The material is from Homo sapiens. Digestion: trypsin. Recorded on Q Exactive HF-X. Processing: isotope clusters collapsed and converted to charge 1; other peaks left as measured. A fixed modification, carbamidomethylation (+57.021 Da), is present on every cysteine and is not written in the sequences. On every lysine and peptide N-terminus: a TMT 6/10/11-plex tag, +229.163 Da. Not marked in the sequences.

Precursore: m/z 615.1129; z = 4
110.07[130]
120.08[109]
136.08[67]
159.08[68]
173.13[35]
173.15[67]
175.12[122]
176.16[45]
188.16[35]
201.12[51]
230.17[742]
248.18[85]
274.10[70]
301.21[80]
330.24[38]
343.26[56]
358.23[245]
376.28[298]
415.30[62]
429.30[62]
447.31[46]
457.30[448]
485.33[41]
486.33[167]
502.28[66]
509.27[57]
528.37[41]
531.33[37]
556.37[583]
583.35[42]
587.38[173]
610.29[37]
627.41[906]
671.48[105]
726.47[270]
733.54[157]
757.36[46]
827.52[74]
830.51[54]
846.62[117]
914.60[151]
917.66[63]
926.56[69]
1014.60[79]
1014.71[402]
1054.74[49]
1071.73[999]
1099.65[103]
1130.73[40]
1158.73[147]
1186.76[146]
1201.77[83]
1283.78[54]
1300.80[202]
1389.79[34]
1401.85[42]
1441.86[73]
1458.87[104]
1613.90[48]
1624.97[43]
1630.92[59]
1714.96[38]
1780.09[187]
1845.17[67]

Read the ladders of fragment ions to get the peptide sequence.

A precursor at m/z 615.1129 with charge 4+ means a neutral mass of 2456.422 Da.

y ladder from the C-terminus, baseline water + proton = 19.018:
y1 376.28: +357.26 = K(+229.16)
y2 733.54: +357.26 = K(+229.16)
y3 846.62: +113.08 = L/I
y4 917.66: +71.04 = A
y5 1014.71: +97.05 = P
y6 1071.73: +57.02 = G
y7 1186.76: +115.03 = D
y8 1300.80: +114.04 = N
y9 1401.85: +101.05 = T
y10 1458.87: +57.02 = G
y12 1630.92: +172.05 = a mass that would fit D + G
From the final y ion to the full peptide (MH+): 826.51 = an open gap

b ladder, starting at 1.007 for a proton, read from the N-terminus:
b1 358.23: +357.22 = Q with the terminal +229.16
b2 457.30: +99.07 = V
b3 556.37: +99.07 = V
b4 627.41: +71.04 = A
b5 726.47: +99.06 = V
b6 827.52: +101.05 = T

Putting the steps together: QVVAVT<gap 172.05>GTNDGPALKK. This is not a full sequence. I and L are not distinguished.

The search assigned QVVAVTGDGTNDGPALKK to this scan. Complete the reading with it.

The gap of 172.05 is GD, calculated 172.048.
Its calculated mass is 2456.421 Da, and the precursor gives 2456.422.

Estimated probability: 99%
Peak annotations: [(159.08, "internal-TG"), (173.13, "internal-VT-CO"), (201.12, "internal-VT"), (230.17, "tag ion"), (274.10, "internal-TGD"), (330.24, "a(1)"), (358.23, "b(1)"), (376.28, "y(1)"), (415.30, "y(3)-NH3++"), (429.30, "a(2)"), (457.30, "b(2)"), (528.37, "a(3)"), (556.37, "b(3)"), (627.41, "b(4)"), (726.47, "b(5)"), (733.54, "y(2)"), (827.52, "b(6)"), (846.62, "y(3)"), (917.66, "y(4)"), (1014.71, "y(5)"), (1071.73, "y(6)"), (1186.76, "y(7)"), (1283.78, "y(8)-NH3"), (1300.80, "y(8)"), (1401.85, "y(9)"), (1441.86, "y(10)-NH3"), (1458.87, "y(10)"), (1613.90, "y(12)-NH3"), (1630.92, "y(12)")]